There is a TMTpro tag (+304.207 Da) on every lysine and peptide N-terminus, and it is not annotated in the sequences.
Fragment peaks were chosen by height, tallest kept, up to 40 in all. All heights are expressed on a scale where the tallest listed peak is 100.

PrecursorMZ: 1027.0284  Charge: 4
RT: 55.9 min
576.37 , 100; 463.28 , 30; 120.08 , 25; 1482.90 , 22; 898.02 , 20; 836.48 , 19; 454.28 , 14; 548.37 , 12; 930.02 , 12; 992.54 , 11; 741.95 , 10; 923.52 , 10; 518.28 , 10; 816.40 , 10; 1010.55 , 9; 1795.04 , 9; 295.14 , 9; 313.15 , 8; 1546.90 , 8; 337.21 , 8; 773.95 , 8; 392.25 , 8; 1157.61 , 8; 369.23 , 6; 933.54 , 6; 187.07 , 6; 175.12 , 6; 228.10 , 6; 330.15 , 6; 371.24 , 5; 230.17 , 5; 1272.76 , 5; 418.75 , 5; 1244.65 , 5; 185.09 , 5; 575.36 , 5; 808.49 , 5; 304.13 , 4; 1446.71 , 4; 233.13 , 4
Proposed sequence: SALPYSSFSSDQGLGESSAAPSQPITAVKDM(+15.99)PVR
Confidence: high
Competing matches: none close
Elemental formula: C166[13C]14H288N42[15N]4O60S
Share of listed intensity explained: 86%
Bonds covered: 14 of 33
Source protein: YLP motif-containing protein 1 (YLPM1, P49750)
Location: 707-740
Annotated peaks: 120.08 is Imm-F; 175.12 is y1; 185.09 is internal-PS; 187.07 is internal-GE; 295.14 is internal-PSQ-H2O; 313.15 is internal-PSQ; 371.24 is y3; 392.25 is b1; 454.28 is y4-CH4SO; 463.28 is b2; 518.28 is y4; 548.37 is a3; 576.37 is b3; 741.95 is y11-CH4SO++; 773.95 is y11++; 808.49 is a5; 836.48 is b5; 898.02 is y14-CH4SO++; 923.52 is b6; 930.02 is y14++; 992.54 is b7-H2O; 1010.55 is b7; 1157.61 is b8; 1244.65 is b9; 1272.76 is y9-CH4SO; 1446.71 is b11; 1482.90 is y11-CH4SO; 1546.90 is y11; 1795.04 is y14-CH4SO

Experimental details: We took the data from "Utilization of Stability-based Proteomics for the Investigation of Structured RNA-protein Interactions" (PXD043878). The sample was taken from Homo sapiens. Experimental condition: strain: LNCaP; material: nuclear lysate. The digesting enzyme was trypsin. Instrument: Orbitrap Exploris 480, HCD.